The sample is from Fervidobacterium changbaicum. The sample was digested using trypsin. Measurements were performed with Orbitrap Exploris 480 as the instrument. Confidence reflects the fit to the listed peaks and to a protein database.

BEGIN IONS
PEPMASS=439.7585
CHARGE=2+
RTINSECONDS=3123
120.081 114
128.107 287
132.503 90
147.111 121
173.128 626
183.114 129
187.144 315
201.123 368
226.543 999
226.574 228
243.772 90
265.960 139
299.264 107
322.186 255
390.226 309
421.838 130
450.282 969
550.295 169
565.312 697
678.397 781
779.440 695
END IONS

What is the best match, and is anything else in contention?
1) VTLDFRK	high, 99%

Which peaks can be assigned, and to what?
ion	m/z
y3+	450.282
y5+	678.397
y4+	565.312
y6+	779.440
a2+	173.128
b2+	201.123
y6++	390.226
b2-H2O+	183.114
y1+	147.111
imm. F	120.081

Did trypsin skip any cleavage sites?
Number missed: 1, directly after R6.

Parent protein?
Uncharacterized protein (CBS1_04960, A0ABX5QRW9), residues 389 to 395.